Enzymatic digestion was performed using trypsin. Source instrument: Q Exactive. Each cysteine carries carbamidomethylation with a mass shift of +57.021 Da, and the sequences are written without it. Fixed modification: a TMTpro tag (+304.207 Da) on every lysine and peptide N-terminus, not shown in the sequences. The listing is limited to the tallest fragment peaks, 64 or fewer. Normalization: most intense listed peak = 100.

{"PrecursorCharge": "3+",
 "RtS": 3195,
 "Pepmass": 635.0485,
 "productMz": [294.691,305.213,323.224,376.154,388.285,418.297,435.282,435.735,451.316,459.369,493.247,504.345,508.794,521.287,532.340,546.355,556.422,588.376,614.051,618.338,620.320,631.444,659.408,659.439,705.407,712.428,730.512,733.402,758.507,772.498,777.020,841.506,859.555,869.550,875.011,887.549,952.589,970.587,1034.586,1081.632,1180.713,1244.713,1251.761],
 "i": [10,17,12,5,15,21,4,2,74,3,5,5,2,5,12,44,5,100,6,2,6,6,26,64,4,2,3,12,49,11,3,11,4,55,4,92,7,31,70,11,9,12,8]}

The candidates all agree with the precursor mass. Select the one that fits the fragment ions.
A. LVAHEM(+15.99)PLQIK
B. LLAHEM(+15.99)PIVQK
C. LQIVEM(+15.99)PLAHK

LQIVEM(+15.99)PLAHK, labeled C. How many b and y ions does each candidate match? 2 for A, 2 for B and 15 for C.

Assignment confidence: high, 99%
Interpreted peaks: y2(2+) = 294.691 | intact tag = 305.213 | int VEM(+15.99) = 376.154 | b1 = 418.297 | y5(2+) = 435.282 | y1 = 451.316 | y6(2+) = 508.794 | b2 = 546.355 | y2 = 588.376 | a3 = 631.444 | y3 = 659.408 | b3 = 659.439 | a4 = 730.512 | b4 = 758.507 | y4 = 772.498 | a5 = 859.555 | y5 = 869.550 | b5 = 887.549 | y6-CH4SO = 952.589 | b6-CH4SO = 970.587 | b6 = 1034.586 | y7-CH4SO = 1081.632 | b8 = 1244.713 | b9-CH4SO = 1251.761